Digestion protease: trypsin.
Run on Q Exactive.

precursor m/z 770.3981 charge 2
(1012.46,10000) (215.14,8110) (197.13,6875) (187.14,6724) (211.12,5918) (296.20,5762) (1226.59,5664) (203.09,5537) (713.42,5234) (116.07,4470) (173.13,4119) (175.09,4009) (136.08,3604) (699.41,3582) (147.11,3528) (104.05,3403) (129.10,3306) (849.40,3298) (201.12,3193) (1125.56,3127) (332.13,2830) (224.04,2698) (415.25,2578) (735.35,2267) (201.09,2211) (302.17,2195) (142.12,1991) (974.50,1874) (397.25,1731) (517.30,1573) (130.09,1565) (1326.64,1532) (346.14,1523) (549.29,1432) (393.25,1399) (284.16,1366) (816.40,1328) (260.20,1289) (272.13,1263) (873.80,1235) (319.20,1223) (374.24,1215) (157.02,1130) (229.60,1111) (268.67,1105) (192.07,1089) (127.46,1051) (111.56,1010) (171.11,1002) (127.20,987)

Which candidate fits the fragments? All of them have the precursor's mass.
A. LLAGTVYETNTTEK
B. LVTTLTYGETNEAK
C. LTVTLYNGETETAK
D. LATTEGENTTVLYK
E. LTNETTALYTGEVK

Final answer: C, LTVTLYNGETETAK. Counting the matched b and y ions gives 1 for A, 5 for B, 10 for C, 1 for D and 2 for E.

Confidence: 0.99
Interpreted peaks:
y1 +K: 147.11
y3 +TA: 319.20
y5 +TE: 549.29
y7 +GE: 735.35
y8 +N: 849.40
y9 +Y: 1012.46
y10 +L: 1125.56
y11 +T: 1226.59
b2 +LT: 215.14
b4 +VT: 415.25
y1-H2O: 129.10
y1-NH3: 130.09
y2-NH3: 201.12
y3-NH3: 302.17
b2-H2O: 197.13
b3-H2O: 296.20
b4-H2O: 397.25
a2: 187.14
imm(Y): 136.08